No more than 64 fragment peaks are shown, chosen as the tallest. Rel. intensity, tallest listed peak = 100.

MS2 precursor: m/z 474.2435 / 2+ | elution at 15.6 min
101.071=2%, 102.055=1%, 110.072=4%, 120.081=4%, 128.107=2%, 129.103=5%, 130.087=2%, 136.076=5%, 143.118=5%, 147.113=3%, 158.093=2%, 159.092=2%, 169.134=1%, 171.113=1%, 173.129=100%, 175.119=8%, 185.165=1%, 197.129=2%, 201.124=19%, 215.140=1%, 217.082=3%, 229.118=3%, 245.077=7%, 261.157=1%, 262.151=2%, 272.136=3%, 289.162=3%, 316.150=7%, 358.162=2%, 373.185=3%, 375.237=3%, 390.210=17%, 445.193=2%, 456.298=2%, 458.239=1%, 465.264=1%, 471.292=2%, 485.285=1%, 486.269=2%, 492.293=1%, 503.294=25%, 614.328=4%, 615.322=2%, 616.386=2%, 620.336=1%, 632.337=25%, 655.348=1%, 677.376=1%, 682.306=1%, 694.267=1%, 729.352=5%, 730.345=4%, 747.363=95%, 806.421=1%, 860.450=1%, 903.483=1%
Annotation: 102.055 immonium E; 158.093 y1-NH3; 173.129 a2; 175.119 y1; 197.129 int(LT-H2O); 201.124 b2; 215.140 int(LT); 217.082 int(DE-CO); 229.118 int(LD); 245.077 int(DE); 272.136 y2-NH3; 289.162 y2; 316.150 b3; 358.162 int(LDE); 373.185 y3-NH3; 390.210 y3; 445.193 b4; 485.285 y4-H2O; 486.269 y4-NH3; 503.294 y4; 614.328 y5-H2O; 632.337 y5; 729.352 y6-H2O; 747.363 y6; 860.450 y7
Likeliest peptide: SLDELTNR [high]
Chemical formula: C38H66N12O16 | Calculated mass: 946.4720 Da | Share of listed intensity explained: 84% | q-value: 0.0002 | Source protein: HPt domain-containing protein (VC_2038, Q9KQG0) | Location: 42-49 | Protein's organism: Vibrio cholerae | Observed mass: 946.472 Da | Order taken from the database: none

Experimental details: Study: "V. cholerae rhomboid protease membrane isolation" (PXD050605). The sample was sourced from Vibrio cholerae O1 biovar El Tor str. N16961. Sample conditions: strain: N16961; material: membrane fraction; fraction: gel band 10. The protein sample was treated with trypsin for digestion. Acquisition instrument: Orbitrap Fusion Lumos.